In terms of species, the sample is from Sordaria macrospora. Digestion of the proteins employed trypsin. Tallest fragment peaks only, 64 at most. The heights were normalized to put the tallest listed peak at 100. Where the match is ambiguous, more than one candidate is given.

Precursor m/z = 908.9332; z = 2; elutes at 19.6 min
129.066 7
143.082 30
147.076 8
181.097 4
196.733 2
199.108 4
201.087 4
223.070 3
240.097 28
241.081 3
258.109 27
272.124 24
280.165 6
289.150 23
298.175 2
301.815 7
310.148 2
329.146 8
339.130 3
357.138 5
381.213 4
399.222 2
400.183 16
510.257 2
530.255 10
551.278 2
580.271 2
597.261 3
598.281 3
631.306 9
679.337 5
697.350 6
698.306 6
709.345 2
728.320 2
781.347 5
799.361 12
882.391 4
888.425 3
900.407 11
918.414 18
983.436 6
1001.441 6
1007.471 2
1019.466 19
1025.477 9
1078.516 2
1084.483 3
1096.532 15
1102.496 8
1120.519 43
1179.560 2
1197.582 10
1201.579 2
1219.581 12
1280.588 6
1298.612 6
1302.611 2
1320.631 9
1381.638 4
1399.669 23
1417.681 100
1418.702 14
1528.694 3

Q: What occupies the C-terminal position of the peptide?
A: Threonine [T].

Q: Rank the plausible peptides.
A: AAEQPTVTTGTETHATTT
Confidence in the match: 0.99

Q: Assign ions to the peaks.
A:
530.255: y5
631.306: y6
918.414: y9
1019.466: y10
1120.519: y11
1219.581: y12
1320.631: y13
1417.681: y14
709.345: y14++
143.082: b2
272.124: b3
400.183: b4
598.281: b6
697.350: b7
1102.496: y11-H2O
1201.579: y12-H2O
1302.611: y13-H2O
1399.669: y14-H2O
580.271: b6-H2O
679.337: b7-H2O
181.097: int(PT-H2O)
199.108: int(PT)
201.087: int(AE)
240.097: int(EQ-H2O)
258.109: int(EQ)
280.165: int(PTV-H2O)
298.175: int(PTV)
329.146: int(AEQ)
399.222: int(PTVT)